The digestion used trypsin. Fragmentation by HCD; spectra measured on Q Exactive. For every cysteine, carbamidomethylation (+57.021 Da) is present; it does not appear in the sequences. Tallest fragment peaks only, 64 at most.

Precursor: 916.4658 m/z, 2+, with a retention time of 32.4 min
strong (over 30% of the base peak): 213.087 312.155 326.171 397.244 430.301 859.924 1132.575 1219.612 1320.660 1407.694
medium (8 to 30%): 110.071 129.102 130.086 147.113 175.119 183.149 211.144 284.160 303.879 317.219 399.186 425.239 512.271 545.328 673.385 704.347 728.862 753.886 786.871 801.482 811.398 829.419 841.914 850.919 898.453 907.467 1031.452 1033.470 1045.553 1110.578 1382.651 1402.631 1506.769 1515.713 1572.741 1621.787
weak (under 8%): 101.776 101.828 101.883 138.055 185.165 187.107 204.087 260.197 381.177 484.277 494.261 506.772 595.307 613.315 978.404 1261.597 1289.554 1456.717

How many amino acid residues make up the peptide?
Residue count: 17.

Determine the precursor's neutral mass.
1830.917 Da, obtained as 2 × (m/z − 1.00728).

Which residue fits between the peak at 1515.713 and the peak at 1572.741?
The residue matching the gap of 57.028 is glycine (G), residue mass 57.021.

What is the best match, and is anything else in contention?
LPDVSTSSEDKQDLGIK
Reliability: very high

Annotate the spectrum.
y16 2+ (859.924) | y13 (1407.694) | b3 (326.171) | y11 (1219.612) | y4 (430.301) | y12 (1320.660) | int PD (213.087) | a4 (397.244) | int PDV (312.155) | y10 (1132.575) | y3 (317.219) | precursor-H2O 2+ (907.467) | y7 (801.482) | b4 (425.239) | y15 (1621.787) | b13 (1402.631) | y14 2+ (753.886) | y1 (147.113) | y1-H2O (129.102) | y13 2+ (704.347) | b10 (1031.452) | y15 2+ (811.398) | y6 (673.385) | int PDVS (399.186) | a2 (183.149) | y5 (545.328) | y1-NH3 (130.086) | b5 (512.271) | y16-H2O 2+ (850.919) | b2 (211.144) | b15 (1572.741) | b15 2+ (786.871) | y9 (1045.553) | y14 (1506.769) | b14 (1515.713) | b5-H2O (494.261) | b6 (613.315) | y2 (260.197) | a5 (484.277) | b6-H2O (595.307) | int VS (187.107)

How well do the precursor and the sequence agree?
Against the calculated m/z of 916.4678, the error is -2.2 ppm.

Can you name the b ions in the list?
b2, b3, b4, b5, b6, b10, b13, b14 and b15.